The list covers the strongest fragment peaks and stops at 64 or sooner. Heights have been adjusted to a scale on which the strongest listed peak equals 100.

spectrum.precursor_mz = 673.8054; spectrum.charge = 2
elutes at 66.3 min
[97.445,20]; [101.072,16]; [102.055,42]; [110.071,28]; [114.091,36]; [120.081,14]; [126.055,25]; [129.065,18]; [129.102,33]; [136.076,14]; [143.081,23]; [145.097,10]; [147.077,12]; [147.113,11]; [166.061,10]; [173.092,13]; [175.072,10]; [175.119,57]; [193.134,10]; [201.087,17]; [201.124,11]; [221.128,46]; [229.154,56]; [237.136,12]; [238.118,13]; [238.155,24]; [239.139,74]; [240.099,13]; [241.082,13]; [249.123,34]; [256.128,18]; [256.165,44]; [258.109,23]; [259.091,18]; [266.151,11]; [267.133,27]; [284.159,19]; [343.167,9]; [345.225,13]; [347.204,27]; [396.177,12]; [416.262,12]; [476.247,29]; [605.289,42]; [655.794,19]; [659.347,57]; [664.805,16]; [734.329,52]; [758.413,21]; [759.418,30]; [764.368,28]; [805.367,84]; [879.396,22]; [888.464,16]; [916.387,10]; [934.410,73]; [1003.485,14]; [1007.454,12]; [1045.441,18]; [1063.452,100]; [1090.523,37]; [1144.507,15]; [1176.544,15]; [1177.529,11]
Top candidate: [Acetyl]-QLEEAEEEATR (low, 40%)
Precursor neutral mass: 1345.596 Da
Fragment assignments: 101.072 is Imm-Q | 102.055 is Imm-E | 143.081 is a1 | 175.119 is y1 | 256.165 is a2 | 266.151 is b2-H2O | 267.133 is b2-NH3 | 284.159 is b2 | 347.204 is y3 | 396.177 is b3-NH3 | 476.247 is y4 | 605.289 is y5 | 664.805 is parent-H2O²⁺ | 734.329 is y6 | 805.367 is y7 | 934.410 is y8 | 1045.441 is y9-H2O | 1063.452 is y9 | 1176.544 is y10

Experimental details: The sample is from Mus musculus. Recorded for this sample: material: whole brain lysate immunoprecipitate; treatment: anti-Gαo IP, GTPγS; dose: 100 µM nucleotide; extract: gel plug in-gel tryptic digest. The protein sample was treated with trypsin for digestion. Fragmentation by HCD; spectra measured on Q Exactive Plus.